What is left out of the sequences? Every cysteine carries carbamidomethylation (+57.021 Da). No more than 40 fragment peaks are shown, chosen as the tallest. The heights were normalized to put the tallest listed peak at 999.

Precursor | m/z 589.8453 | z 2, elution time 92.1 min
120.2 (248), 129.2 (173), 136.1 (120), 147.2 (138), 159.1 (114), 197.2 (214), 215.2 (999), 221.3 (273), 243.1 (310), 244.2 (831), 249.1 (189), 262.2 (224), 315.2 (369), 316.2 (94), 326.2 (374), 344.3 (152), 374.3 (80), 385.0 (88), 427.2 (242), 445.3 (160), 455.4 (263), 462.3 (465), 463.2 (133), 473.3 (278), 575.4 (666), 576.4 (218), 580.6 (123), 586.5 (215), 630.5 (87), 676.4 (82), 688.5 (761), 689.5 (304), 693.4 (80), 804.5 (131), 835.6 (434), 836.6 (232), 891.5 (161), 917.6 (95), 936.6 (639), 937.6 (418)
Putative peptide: ELTFLIFAPK (confidence 99%)
Modifications: none
Mass error: +1.1 ppm
Residues whose order the peaks leave open: E1-L2
Peak annotations: 120.2 imm F; 129.2 y1-H2O; 147.2 y1; 215.2 a2; 243.1 b2; 244.2 y2; 315.2 y3; 326.2 b3-H2O; 344.3 b3; 445.3 y4-NH3; 462.3 y4; 463.2 y4 isotope; 473.3 b4-H2O; 575.4 y5; 576.4 y5 isotope; 688.5 y6; 689.5 y6 isotope; 835.6 y7; 836.6 y7 isotope; 917.6 b8-H2O; 936.6 y8; 937.6 y8 isotope

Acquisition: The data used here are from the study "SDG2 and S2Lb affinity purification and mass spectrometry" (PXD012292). The biological source of the sample is Arabidopsis thaliana. The sample: material: seedlings; time: 10 days old. Proteolysis: trypsin. Acquisition instrument: Orbitrap Fusion. Fragments were measured at unit resolution, so match them within 0.5 m/z.